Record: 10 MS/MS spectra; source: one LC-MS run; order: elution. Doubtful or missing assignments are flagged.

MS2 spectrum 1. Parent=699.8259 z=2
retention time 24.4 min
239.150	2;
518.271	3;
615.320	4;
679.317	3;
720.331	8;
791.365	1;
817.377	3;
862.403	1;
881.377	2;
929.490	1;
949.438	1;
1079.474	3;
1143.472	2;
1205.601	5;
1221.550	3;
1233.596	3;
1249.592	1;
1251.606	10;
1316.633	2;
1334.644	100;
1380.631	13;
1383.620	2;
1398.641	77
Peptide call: VRFDSDAASQRM[Oxidation] 0.90
Ion assignments:
b2-NH3: 239.150
b4: 518.271
y6-CH4SO: 615.320
y6: 679.317
b6: 720.331
b7: 791.365
y8-CH4SO: 817.377
b8: 862.403
y8: 881.377
b9: 949.438
y10-CH4SO: 1079.474
y10: 1143.472
a11: 1205.601
b11: 1233.596
p: 1398.641

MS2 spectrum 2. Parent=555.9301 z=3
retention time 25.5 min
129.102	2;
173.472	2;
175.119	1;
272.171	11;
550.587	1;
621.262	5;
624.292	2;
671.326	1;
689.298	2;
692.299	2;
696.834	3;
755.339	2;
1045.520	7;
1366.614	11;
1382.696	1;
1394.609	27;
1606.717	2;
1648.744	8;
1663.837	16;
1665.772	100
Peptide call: RFDSDAASQRMEPR 0.90
Ion assignments:
y1: 175.119
y2: 272.171
b5: 621.262
y11^2+: 624.292
y5-NH3: 671.326
b12-NH3^2+: 689.298
b6: 692.299
y13^2+: 755.339
y9: 1045.520
a12: 1366.614
b12: 1394.609
p: 1665.772

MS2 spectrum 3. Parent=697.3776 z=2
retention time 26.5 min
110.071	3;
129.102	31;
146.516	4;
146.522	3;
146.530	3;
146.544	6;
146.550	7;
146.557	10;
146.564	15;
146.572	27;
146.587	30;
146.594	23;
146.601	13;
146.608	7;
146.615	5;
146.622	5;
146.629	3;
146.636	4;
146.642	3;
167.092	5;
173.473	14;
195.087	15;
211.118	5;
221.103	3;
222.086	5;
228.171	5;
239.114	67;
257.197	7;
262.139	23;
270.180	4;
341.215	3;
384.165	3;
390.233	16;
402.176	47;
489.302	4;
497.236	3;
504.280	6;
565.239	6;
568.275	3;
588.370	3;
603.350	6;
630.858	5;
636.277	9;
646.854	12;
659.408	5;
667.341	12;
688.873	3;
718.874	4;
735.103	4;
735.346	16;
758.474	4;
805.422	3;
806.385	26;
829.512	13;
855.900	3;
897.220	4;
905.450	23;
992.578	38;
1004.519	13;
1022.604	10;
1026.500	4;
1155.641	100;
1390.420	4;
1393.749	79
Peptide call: THYYAVAVVKKD 0.99
Ion assignments:
H immonium: 110.071
a2: 211.118
b2-H2O: 221.103
int VK: 228.171
b2: 239.114
int KK: 257.197
y2: 262.139
int VAV: 270.180
int AVAV: 341.215
b3-H2O: 384.165
y3: 390.233
b3: 402.176
y4: 489.302
int YYAV: 497.236
b4: 565.239
y5: 588.370
b11^2+: 630.858
b5: 636.277
y11^2+: 646.854
y6: 659.408
b6: 735.346
y7: 758.474
b7: 806.385
y8: 829.512
b8: 905.450
y9: 992.578
b9: 1004.519
y10: 1155.641
p: 1393.749

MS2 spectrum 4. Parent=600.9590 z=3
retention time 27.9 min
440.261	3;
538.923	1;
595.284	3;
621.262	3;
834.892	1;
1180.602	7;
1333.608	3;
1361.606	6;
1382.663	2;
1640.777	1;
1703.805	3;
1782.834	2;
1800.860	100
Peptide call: RFDSDAASPREEPRAP 0.60; or another sequence or form 0.40
Ion assignments:
y4: 440.261
p-NH3^3+: 595.284
b5: 621.262
b15-NH3^2+: 834.892
y11: 1180.602
a12: 1333.608
b12: 1361.606
y13: 1382.663
p: 1800.860

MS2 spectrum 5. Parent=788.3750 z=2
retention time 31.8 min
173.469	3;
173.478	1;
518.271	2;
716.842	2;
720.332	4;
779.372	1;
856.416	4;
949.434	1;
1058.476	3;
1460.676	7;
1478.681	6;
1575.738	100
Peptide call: VRFDSDAASPREEP 0.90
Ion assignments:
b4: 518.271
b6: 720.332
p-H2O^2+: 779.372
y8: 856.416
b9: 949.434
y10: 1058.476
b13: 1460.676
p: 1575.738

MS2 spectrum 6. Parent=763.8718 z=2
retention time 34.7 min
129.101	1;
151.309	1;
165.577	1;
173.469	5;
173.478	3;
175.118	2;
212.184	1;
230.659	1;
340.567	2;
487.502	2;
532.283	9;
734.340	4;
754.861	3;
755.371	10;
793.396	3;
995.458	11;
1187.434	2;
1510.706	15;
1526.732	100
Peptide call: QFVRFDSDAASQR 0.90
Ion assignments:
y1: 175.118
y5: 532.283
y7: 734.340
p-H2O^2+: 754.861
b6: 793.396
b8: 995.458
p: 1526.732

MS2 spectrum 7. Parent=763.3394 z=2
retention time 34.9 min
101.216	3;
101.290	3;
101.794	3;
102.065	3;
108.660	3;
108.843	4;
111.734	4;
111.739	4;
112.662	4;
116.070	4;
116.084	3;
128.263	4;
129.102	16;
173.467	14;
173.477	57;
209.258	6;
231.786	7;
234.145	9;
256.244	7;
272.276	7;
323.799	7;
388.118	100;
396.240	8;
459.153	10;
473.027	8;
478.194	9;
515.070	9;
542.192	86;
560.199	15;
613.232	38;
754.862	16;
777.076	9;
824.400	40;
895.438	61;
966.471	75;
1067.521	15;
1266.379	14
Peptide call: [Gln->pyro-Glu]-QEM[Oxidation]ATAASSSSLEKS 0.90
Ion assignments:
y2: 234.145
b3: 388.118
b4: 459.153
b5-H2O: 542.192
b5: 560.199
b6-H2O: 613.232
y8: 824.400
y9: 895.438
y10: 966.471
y11: 1067.521

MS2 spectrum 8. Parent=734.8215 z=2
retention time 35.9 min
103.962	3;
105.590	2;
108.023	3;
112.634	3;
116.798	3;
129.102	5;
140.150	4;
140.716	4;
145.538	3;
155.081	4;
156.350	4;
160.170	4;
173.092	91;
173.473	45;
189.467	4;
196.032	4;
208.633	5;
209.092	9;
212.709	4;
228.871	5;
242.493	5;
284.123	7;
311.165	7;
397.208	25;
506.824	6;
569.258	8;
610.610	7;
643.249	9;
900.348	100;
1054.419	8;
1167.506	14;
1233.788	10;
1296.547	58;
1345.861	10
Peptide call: FHGEGDQEPGLEPG 0.90
Ion assignments:
y2-H2O: 155.081
y2: 173.092
y3-H2O: 284.123
y4-H2O: 397.208
b6: 643.249
b8: 900.348
b10: 1054.419
b11: 1167.506
b12: 1296.547

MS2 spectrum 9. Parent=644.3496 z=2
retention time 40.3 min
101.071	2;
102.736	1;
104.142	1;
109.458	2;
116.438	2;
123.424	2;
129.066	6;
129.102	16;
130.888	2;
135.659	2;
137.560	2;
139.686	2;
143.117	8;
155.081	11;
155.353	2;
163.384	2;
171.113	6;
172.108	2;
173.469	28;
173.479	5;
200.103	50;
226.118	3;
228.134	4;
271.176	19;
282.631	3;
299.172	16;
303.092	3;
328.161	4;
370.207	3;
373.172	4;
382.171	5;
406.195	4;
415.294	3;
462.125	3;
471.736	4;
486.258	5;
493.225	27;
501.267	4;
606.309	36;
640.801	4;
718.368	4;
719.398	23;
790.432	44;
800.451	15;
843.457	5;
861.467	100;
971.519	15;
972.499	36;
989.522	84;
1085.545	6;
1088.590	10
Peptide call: GAAVQAAILSGDKS 0.99
Ion assignments:
a2: 101.071
b2: 129.066
int AV-CO: 143.117
int AV: 171.113
a3: 172.108
b3: 200.103
int VQ: 228.134
a4: 271.176
b4: 299.172
int AAVQ: 370.207
int LSGD: 373.172
y4: 406.195
y10-H2O^2+: 486.258
y5: 493.225
y6: 606.309
y7: 719.398
y8: 790.432
y9-H2O: 843.457
y9: 861.467
y10-H2O: 971.519
y10-NH3: 972.499
y10: 989.522
y11: 1088.590

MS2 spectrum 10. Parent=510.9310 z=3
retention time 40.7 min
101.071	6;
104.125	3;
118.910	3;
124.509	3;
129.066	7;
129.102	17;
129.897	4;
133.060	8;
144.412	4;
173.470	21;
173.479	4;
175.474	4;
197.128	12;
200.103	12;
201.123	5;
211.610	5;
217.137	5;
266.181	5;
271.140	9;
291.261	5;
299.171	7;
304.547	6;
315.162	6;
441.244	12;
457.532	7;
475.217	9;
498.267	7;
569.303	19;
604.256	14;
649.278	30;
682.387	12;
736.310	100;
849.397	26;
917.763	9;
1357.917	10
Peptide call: GAAVQAAILSGDKSEN 0.99
Ion assignments:
a2: 101.071
b2: 129.066
y1: 133.060
b3: 200.103
int LS: 201.123
int QAA: 271.140
b4: 299.171
b6: 498.267
b7: 569.303
y6: 649.278
b8: 682.387
y7: 736.310
y8: 849.397

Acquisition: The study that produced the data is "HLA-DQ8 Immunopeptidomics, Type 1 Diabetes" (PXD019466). Sample origin: Homo sapiens. Peptides presented by HLA-DQ8 were immunopurified from one EBV-transformed B lymphoblastoid cell line to identify linear, spliced and modified peptides. The design is a single sample split into HPLC fractions, with no comparison between conditions. Recorded for this sample: material: B lymphoblastoid cells (EBV-transformed), HLA-DQ8 immunopurified peptides; extract: anti-HLA-DQ immunoaffinity, acid elution. Take into account that no protease digestion was applied to these peptides. Data acquired on Orbitrap Fusion.